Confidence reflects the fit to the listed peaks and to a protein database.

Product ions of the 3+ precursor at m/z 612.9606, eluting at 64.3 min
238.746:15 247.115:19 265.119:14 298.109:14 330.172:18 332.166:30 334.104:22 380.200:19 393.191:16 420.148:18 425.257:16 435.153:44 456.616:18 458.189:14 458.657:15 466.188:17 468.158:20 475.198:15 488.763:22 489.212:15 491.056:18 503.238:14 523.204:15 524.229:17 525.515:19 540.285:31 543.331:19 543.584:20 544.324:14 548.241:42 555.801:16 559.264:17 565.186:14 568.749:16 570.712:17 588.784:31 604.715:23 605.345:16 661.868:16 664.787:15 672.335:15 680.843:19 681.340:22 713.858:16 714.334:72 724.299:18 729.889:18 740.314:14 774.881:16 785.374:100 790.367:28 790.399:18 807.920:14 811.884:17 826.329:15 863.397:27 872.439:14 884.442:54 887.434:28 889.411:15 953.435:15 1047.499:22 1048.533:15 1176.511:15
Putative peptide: ITDM[Oxidation]ALEYVAC[Propionamide]DLHR
Assignment confidence: 0.99
Other possibilities: nothing close
Modified residues: oxidation on M4 and propionamide on C11 | Chemical formula: C78H125N21O26S2 | Precursor mass error: +2.9 ppm | Share of listed intensity explained: 44% | Source protein: F-box/LRR-repeat protein 16 (FBXL16, Q8N461) | Species: Homo sapiens
Labelled peaks: {"b3": 330.172, "internal M[Oxidation]AL": 332.166, "y6^2+": 393.191, "y3": 425.257, "internal TDM[Oxidation]A": 435.153, "y12^3+": 503.238, "y4": 540.285, "b5": 548.241, "y9^2+": 588.784, "y11-17^2+": 672.335, "y11^2+": 680.843, "y11^2+ isotope": 681.340, "y5": 714.334, "y6": 785.374, "b7": 790.367, "y13^2+": 811.884, "y7": 884.442, "b8": 953.435, "y8": 1047.499}

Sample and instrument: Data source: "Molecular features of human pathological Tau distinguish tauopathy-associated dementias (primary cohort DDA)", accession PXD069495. The biological material was derived from Homo sapiens. Conditions of this sample: material: cerebral cortex; clinical group: chronic traumatic encephalopathy; extract: sarkosyl-insoluble fraction. Protease used: trypsin. MS/MS acquired on timsTOF Pro.